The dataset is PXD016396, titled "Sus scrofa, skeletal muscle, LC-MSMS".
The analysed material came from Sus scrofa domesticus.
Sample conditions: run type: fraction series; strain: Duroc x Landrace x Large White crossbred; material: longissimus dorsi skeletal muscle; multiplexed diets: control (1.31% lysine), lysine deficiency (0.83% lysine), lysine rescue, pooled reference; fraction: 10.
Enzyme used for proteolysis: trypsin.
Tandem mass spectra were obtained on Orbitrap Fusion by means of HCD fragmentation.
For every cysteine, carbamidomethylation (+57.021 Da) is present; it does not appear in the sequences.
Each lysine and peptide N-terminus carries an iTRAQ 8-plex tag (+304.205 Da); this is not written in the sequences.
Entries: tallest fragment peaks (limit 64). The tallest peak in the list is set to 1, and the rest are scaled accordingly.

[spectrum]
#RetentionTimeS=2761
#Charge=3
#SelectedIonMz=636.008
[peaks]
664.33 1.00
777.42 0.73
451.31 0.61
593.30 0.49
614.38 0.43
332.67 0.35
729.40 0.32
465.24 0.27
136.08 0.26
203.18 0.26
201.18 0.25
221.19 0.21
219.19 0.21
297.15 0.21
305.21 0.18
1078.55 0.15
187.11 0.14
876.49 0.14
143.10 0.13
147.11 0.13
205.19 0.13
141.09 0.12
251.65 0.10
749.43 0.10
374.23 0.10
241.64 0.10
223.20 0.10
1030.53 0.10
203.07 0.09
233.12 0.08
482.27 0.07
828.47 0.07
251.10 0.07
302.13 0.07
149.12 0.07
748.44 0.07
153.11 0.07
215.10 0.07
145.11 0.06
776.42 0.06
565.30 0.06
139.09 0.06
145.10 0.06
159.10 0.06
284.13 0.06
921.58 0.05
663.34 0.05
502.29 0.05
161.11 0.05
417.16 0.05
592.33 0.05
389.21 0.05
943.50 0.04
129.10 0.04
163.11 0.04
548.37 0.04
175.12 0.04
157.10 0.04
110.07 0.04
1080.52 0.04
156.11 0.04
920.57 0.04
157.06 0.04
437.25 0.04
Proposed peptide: CQALVSDVDYK (prob. 0.99)
PTMs: only the fixed ones | Share of listed intensity explained: 58% | Bond coverage: 10 of 10 | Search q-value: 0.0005 | Neutral mass: 1905.002 Da
Fragment annotation: imm. Y = 136.08, VS internal = 187.11, SD internal = 203.07, DV internal = 215.10, VSD internal = 302.13, whole tag = 305.21, SDVD internal = 417.16, a1 = 437.25, y1 = 451.31, b1 = 465.24, y7++ = 565.30, b2 = 593.30, y2 = 614.38, b3 = 664.33, y3 = 729.40, a4 = 749.43, b4 = 777.42, y4 = 828.47, b5 = 876.49, y5 = 943.50, y6 = 1030.53, b7 = 1078.55